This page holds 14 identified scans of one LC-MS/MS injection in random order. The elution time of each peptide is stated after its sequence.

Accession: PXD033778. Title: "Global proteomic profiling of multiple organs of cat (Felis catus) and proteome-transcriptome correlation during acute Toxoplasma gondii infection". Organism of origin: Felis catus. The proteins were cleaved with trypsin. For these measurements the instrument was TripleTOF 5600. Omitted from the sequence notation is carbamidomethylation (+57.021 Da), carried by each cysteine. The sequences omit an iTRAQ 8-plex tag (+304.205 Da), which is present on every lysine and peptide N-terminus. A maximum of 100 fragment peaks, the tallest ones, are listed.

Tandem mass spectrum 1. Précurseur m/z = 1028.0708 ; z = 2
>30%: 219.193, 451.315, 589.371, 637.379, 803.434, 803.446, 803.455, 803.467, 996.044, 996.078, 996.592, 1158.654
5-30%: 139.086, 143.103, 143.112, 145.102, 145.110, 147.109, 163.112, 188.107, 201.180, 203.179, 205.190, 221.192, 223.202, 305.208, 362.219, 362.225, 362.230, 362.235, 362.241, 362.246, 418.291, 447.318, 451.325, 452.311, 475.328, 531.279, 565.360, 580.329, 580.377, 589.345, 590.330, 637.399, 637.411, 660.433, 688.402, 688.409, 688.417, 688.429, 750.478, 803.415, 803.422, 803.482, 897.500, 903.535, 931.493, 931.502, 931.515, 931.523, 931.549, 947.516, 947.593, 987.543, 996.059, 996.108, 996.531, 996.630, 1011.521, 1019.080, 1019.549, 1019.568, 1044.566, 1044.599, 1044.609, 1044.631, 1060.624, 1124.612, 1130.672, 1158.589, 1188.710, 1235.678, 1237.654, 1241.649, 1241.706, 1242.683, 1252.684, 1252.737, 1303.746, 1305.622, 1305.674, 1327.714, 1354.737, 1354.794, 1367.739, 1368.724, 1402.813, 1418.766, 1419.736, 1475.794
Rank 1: GLNVDQLNM(+15.99)LGEK 99%
Annotation: 451.315 y1+, 637.379 y3+, 750.478 y4+, 897.500 y5+, 1124.612 y7+, 1252.684 y8+, 1367.739 y9+, 362.235 b1+, 589.371 b3+, 688.429 b4+, 803.455 b5+, 931.515 b6+, 1044.599 b7+, 1158.654 b8+, 1305.674 b9+, 1418.766 b10+, 1475.794 b11+, 1060.624 y7-CH4SO+, 1235.678 y8-NH3+, 447.318 a2+, 660.433 a4+, 996.078 precursor-CH4SO++, 1019.080 precursor-H2O++, 1019.568 precursor-NH3++
Eluted at 33.2 min

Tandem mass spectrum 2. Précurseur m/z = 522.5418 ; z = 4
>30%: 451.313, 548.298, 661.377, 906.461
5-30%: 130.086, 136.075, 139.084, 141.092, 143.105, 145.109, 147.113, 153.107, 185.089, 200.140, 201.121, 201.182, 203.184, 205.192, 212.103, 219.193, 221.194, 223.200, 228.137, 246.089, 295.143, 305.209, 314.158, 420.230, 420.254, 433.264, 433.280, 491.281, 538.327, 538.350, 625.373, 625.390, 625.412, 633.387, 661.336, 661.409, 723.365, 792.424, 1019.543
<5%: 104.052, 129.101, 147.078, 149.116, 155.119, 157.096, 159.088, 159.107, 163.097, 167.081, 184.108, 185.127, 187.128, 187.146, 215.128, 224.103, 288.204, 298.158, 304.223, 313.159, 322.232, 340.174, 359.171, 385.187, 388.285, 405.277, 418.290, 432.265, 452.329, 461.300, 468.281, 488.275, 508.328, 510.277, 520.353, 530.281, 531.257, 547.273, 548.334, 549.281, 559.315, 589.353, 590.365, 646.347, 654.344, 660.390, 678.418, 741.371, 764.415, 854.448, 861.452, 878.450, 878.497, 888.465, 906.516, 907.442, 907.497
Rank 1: QDLMNIAGTTLSSK 99%
Annotation: 451.313 y1+, 538.350 y2+, 625.390 y3+, 420.254 y5++, 433.264 b1+, 548.298 b2+, 661.377 b3+, 792.424 b4+, 906.461 b5+, 1019.543 b6+, 530.281 b2-H2O+, 888.465 b5-H2O+, 405.277 a1+, 633.387 a3+, 359.171 LMN internal, 104.052 immonium M, 305.209 intact tag
Eluted at 39.0 min

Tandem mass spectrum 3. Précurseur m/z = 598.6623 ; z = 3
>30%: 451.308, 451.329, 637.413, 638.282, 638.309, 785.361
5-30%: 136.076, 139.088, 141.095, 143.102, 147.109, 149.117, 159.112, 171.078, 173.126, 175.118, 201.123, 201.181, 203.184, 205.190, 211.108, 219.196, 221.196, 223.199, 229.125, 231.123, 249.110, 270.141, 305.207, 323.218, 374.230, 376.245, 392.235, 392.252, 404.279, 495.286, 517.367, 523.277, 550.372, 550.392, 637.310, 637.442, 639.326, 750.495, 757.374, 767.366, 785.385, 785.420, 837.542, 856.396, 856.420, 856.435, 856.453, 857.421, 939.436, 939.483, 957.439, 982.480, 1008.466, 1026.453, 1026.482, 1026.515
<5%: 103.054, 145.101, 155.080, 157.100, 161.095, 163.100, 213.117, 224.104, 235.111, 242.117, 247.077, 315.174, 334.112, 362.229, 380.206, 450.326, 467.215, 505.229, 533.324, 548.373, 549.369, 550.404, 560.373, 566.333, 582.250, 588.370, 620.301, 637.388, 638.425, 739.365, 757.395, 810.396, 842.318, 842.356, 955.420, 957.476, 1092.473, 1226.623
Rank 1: SMDFATSLSVK 99%
Annotation: 550.392 y2+, 637.413 y3+, 750.495 y4+, 837.542 y5+, 392.252 b1+, 523.277 b2+, 638.309 b3+, 785.385 b4+, 856.420 b5+, 957.476 b6+, 620.301 b3-H2O+, 767.366 b4-H2O+, 939.436 b6-H2O+, 1026.482 b7-H2O+, 1226.623 b9-H2O+, 495.286 a2+
Eluted at 35.5 min

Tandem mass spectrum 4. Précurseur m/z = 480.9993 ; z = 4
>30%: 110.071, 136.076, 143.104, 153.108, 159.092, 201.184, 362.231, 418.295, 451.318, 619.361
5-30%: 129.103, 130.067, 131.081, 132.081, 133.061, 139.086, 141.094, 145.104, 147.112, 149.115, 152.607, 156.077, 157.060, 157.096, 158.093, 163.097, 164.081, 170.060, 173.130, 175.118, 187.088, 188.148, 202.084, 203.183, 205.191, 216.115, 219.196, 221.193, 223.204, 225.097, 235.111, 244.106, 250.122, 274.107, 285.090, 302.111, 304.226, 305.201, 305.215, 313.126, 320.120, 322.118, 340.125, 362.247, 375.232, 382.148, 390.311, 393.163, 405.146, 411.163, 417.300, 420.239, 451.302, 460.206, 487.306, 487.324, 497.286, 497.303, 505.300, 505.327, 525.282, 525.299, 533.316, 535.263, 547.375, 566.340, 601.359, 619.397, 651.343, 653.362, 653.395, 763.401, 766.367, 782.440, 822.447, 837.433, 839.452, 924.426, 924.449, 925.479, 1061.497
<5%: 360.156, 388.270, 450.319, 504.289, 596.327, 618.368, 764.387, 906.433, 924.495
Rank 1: ISNYGWDQSDK 99%
Annotation: 451.318 y1+, 566.340 y2+, 418.295 b1+, 505.327 b2+, 619.361 b3+, 782.440 b4+, 839.452 b5+, 487.324 b2-H2O+, 601.359 b3-H2O+, 136.076 immonium Y, 159.092 immonium W
Eluted at 29.8 min

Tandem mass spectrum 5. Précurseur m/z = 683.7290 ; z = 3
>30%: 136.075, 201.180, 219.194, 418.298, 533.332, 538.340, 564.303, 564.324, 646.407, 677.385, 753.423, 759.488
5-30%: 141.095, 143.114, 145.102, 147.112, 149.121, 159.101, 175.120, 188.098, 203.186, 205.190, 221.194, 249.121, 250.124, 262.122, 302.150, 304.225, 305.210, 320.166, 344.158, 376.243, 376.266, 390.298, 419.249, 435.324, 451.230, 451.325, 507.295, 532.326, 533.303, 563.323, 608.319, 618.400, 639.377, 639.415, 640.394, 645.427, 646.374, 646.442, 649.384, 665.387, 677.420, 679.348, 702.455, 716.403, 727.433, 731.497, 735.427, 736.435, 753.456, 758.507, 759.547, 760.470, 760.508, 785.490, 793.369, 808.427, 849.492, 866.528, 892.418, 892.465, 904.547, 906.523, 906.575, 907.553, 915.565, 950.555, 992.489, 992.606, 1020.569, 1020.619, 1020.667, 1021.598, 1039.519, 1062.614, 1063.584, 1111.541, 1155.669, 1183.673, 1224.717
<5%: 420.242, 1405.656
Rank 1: LDLLFNYLNTSK 99%
Annotation: 451.325 y1+, 538.340 y2+, 866.528 y5+, 418.298 b1+, 533.332 b2+, 646.407 b3+, 759.488 b4+, 906.575 b5+, 1020.619 b6+, 1183.673 b7+, 735.427 y4-H2O+, 849.492 y5-NH3+, 563.323 y7-H2O++, 390.298 a1+, 731.497 a4+, 992.606 a6+, 136.075 immonium Y
Eluted at 53.5 min

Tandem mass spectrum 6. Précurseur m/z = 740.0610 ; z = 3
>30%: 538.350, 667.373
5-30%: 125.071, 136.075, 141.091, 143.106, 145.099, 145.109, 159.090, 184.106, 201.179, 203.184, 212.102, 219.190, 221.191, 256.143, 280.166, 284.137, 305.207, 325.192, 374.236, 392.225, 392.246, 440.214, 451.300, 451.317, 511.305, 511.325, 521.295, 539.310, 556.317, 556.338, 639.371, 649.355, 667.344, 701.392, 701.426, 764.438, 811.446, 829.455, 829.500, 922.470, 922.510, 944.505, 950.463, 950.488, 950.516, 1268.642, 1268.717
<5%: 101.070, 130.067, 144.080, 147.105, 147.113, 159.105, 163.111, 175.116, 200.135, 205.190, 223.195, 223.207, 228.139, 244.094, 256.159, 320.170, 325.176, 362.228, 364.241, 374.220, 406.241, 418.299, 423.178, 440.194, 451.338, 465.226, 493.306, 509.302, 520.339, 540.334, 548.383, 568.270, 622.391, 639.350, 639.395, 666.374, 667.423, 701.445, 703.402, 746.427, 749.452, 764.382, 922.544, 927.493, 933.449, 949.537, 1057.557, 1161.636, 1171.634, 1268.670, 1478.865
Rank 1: SFQPWPNLDQYSK 99%
Annotation: 451.317 y1+, 538.350 y2+, 701.426 y3+, 944.505 y5+, 1171.634 y7+, 1268.670 y8+, 392.246 b1+, 539.310 b2+, 667.373 b3+, 764.438 b4+, 950.516 b5+, 520.339 y2-H2O+, 811.446 y4-H2O+, 406.241 y4-H2O++, 521.295 b2-H2O+, 649.355 b3-H2O+, 746.427 b4-H2O+, 511.325 a2+, 639.371 a3+, 922.510 a5+, 440.214 PNLD internal, 568.270 PNLDQ internal, 101.070 immonium Q, 136.075 immonium Y, 159.090 immonium W
Eluted at 40.0 min

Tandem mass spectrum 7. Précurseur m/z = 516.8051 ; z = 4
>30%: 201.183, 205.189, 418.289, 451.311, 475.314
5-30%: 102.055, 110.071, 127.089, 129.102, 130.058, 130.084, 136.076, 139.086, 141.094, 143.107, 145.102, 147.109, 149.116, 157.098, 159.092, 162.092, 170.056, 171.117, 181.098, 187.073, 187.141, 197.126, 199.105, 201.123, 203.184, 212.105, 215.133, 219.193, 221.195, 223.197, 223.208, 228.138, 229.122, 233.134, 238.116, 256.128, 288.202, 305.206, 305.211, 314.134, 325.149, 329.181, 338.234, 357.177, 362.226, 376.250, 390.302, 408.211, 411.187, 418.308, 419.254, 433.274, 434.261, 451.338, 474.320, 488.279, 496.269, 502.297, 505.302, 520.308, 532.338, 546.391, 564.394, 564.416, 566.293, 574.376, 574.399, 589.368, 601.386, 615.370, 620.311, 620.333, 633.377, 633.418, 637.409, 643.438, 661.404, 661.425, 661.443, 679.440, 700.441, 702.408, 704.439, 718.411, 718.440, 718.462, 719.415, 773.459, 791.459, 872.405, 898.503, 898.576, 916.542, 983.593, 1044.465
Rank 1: IGVSGPTLGGELDLK 99%
Annotation: 451.311 y1+, 564.394 y2+, 679.440 y3+, 702.408 y11++, 418.289 b1+, 475.314 b2+, 574.376 b3+, 661.425 b4+, 718.440 b5+, 916.542 b7+, 700.441 b5-H2O+, 390.302 a1+, 546.391 a3+, 633.418 a4+, 238.116 GPT-H2O internal, 256.128 GPT internal, 329.181 TLGG internal, 357.177 LGGE internal, 102.055 immonium E, 305.211 intact tag
Eluted at 38.9 min

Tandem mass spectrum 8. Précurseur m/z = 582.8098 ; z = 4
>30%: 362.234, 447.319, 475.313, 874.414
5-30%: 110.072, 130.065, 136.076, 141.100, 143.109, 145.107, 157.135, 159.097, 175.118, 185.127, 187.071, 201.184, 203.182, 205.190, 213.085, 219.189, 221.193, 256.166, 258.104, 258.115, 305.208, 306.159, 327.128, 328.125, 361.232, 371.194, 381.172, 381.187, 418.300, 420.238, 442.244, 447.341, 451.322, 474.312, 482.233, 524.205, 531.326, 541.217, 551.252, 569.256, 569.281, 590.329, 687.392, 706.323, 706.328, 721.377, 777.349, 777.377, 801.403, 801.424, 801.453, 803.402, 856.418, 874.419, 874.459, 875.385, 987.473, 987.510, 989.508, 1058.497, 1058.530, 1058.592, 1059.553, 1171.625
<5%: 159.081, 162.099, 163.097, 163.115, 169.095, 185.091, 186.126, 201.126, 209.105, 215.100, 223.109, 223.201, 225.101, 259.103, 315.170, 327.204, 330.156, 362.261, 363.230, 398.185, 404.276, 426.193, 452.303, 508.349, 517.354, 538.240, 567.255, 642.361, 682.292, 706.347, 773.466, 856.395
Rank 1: GIPDNVDAALALPAHSYSGR 99%
Annotation: 175.118 y1+, 482.233 y4+, 706.328 y6+, 777.377 y7+, 874.414 y8+, 987.510 y9+, 1058.530 y10+, 1171.625 y11+, 362.234 b1+, 475.313 b2+, 687.392 b4+, 801.453 b5+, 551.252 y5-H2O+, 856.395 y8-H2O+, 706.347 y14-NH3++, 447.319 a2+, 157.135 AL-CO internal, 169.095 PA internal, 185.091 PD-CO internal, 185.127 AL internal, 187.071 DA internal, 209.105 AH internal, 213.085 PD internal, 256.166 AAL internal, 327.128 PDN internal, 327.204 AALA internal, 371.194 DAAL internal, 110.072 immonium H, 136.076 immonium Y
Eluted at 37.4 min

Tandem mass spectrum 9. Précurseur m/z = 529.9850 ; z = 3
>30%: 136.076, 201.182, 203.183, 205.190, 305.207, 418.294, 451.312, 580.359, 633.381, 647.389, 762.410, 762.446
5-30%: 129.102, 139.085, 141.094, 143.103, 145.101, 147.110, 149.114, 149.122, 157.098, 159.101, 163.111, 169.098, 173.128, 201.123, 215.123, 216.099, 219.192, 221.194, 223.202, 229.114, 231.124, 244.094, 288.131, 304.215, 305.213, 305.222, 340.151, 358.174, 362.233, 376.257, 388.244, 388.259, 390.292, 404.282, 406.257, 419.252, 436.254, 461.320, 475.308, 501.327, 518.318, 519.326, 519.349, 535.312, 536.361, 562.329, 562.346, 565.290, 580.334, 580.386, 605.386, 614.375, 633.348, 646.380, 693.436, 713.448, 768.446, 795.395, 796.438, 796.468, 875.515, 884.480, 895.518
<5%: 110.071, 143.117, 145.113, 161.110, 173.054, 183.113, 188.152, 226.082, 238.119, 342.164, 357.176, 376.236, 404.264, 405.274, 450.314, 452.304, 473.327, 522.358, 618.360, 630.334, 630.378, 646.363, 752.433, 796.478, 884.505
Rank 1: ITNYVIEK 98%
Annotation: 451.312 y1+, 580.359 y2+, 693.436 y3+, 535.312 y6++, 418.294 b1+, 519.349 b2+, 633.381 b3+, 796.438 b4+, 895.518 b5+, 562.346 y2-H2O+, 388.244 y4-NH3++, 501.327 b2-H2O+, 390.292 a1+, 605.386 a3+, 768.446 a4+, 136.076 immonium Y, 305.213 intact tag
Eluted at 32.5 min

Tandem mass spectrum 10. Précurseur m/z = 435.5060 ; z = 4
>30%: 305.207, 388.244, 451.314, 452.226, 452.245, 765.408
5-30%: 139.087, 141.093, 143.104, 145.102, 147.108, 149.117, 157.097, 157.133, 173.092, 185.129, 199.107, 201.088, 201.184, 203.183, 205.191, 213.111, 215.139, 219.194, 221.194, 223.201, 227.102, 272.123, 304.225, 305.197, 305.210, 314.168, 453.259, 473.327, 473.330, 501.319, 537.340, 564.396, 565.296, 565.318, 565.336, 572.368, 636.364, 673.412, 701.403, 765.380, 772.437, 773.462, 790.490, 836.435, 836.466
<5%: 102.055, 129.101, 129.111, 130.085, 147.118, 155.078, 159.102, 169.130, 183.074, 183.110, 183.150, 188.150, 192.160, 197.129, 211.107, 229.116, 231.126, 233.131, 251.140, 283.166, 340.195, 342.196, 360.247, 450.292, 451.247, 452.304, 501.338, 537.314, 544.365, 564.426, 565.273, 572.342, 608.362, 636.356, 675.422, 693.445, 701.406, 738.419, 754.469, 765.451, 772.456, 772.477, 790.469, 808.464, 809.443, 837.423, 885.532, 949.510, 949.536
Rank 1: M(+15.99)IAEALPELK 99%
Annotation: 451.314 y1+, 564.396 y2+, 693.445 y3+, 790.490 y4+, 452.245 b1+, 565.336 b2+, 636.364 b3+, 765.408 b4+, 836.435 b5+, 949.536 b6+, 675.422 y3-H2O+, 772.477 y4-H2O+, 773.462 y4-NH3+, 572.368 b3-CH4SO+, 701.406 b4-CH4SO+, 885.532 b6-CH4SO+, 537.340 a2+, 608.362 a3+, 272.123 AEA internal, 314.168 IAE internal, 102.055 immonium E, 305.210 intact tag
Eluted at 36.5 min

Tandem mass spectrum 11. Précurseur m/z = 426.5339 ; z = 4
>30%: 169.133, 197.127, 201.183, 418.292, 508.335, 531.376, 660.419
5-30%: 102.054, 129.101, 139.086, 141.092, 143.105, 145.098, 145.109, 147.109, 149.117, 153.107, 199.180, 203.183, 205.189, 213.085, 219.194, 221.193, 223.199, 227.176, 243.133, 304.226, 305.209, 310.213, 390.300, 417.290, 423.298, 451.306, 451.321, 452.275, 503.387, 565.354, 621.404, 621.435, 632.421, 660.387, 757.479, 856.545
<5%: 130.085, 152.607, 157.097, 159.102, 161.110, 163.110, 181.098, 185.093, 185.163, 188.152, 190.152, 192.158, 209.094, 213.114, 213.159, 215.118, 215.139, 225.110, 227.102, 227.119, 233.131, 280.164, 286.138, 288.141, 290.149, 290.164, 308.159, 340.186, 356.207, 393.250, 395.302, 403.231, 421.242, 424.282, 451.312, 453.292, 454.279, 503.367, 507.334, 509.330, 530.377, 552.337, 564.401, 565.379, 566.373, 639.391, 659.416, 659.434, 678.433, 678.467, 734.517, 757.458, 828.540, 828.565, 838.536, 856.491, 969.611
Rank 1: LLEPVLLLGK 99%
Annotation: 451.321 y1+, 508.335 y2+, 621.435 y3+, 734.517 y4+, 418.292 b1+, 531.376 b2+, 660.419 b3+, 757.479 b4+, 856.545 b5+, 969.611 b6+, 838.536 b5-H2O+, 390.300 a1+, 503.387 a2+, 632.421 a3+, 310.213 PVL internal, 340.186 LEP internal, 423.298 PVLL internal, 102.054 immonium E, 305.209 intact tag
Eluted at 51.2 min

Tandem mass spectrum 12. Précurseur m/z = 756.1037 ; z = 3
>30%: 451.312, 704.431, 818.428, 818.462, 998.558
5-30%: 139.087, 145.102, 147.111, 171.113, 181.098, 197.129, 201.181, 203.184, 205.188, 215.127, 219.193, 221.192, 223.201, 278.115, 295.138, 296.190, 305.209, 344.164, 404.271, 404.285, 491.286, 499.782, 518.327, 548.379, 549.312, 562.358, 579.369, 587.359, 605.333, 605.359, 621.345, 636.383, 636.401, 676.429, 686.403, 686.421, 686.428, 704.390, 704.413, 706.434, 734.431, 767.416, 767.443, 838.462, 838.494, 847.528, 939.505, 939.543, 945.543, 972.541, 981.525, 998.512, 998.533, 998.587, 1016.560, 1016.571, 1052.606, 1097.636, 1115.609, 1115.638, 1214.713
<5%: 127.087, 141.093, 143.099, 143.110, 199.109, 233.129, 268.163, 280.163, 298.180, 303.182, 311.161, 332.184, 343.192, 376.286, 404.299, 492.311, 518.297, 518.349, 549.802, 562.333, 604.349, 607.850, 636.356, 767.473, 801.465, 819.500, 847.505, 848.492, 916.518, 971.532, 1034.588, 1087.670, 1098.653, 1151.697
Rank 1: VNSVNPTVVLTAMGQK 99%
Annotation: 451.312 y1+, 579.369 y2+, 636.401 y3+, 767.443 y4+, 838.462 y5+, 939.505 y6+, 1052.606 y7+, 1151.697 y8+, 404.285 b1+, 518.327 b2+, 605.359 b3+, 704.431 b4+, 818.462 b5+, 1016.571 b7+, 1115.638 b8+, 1214.713 b9+, 562.358 y2-NH3+, 1034.588 y7-H2O+, 518.297 y7-NH3++, 686.421 b4-H2O+, 998.558 b7-H2O+, 1097.636 b8-H2O+, 376.286 a1+, 676.429 a4+, 298.180 PTV internal
Eluted at 42.3 min

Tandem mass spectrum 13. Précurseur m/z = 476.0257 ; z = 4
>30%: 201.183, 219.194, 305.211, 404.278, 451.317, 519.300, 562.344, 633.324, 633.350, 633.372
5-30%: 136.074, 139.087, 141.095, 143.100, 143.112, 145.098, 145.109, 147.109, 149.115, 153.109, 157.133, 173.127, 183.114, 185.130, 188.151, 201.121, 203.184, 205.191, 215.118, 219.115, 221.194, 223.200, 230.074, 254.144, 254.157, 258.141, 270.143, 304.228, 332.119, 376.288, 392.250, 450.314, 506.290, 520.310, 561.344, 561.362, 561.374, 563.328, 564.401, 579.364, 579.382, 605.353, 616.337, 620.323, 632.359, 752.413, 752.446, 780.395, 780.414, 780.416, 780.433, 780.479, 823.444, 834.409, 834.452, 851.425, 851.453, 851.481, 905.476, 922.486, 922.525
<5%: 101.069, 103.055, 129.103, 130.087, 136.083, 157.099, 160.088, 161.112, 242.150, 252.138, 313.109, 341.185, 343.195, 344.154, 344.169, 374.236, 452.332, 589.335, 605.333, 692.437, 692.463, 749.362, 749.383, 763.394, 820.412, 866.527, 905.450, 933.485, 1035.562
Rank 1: VDNFAALSSIQK 99%
Annotation: 451.317 y1+, 579.382 y2+, 692.463 y3+, 866.527 y5+, 561.344 y8++, 404.278 b1+, 519.300 b2+, 633.350 b3+, 780.416 b4+, 851.453 b5+, 922.486 b6+, 1035.562 b7+, 561.362 y2-H2O+, 562.344 y2-NH3+, 763.394 b4-NH3+, 905.476 b6-NH3+, 376.288 a1+, 605.353 a3+, 343.195 AALS internal, 305.211 intact tag
Eluted at 37.5 min

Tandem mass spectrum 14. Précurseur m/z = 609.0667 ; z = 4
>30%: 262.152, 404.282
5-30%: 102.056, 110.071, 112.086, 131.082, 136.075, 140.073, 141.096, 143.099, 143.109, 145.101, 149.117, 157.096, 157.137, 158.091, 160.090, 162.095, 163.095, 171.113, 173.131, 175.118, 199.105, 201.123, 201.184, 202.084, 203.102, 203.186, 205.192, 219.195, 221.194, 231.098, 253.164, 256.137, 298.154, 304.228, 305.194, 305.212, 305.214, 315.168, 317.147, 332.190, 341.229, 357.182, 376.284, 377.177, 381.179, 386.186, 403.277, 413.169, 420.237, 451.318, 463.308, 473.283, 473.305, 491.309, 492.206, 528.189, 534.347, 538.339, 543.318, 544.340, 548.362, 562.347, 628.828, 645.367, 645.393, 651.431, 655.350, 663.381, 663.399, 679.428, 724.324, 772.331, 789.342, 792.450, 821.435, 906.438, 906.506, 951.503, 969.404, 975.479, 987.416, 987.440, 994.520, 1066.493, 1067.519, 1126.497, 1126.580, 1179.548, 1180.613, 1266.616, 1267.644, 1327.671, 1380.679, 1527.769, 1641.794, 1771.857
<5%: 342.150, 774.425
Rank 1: VSATENSLAIRPTPAEDDSR 99%
Annotation: 175.118 y1+, 262.152 y2+, 377.177 y3+, 492.206 y4+, 789.342 y7+, 987.440 y9+, 628.828 y11++, 1327.671 y12+, 1527.769 y14+, 1641.794 y15+, 404.282 b1+, 491.309 b2+, 562.347 b3+, 663.399 b4+, 792.450 b5+, 158.091 y1-NH3+, 1126.497 y10-NH3+, 473.305 b2-H2O+, 544.340 b3-H2O+, 645.393 b4-H2O+, 774.425 b5-H2O+, 376.284 a1+, 534.347 a3+, 201.123 SL internal, 202.084 NS internal, 203.102 TE-CO internal, 231.098 TE internal, 315.168 NSL internal, 341.229 AIR internal, 413.169 PAED internal, 102.056 immonium E, 112.086 immonium R-NH3, 305.214 intact tag
Eluted at 27.6 min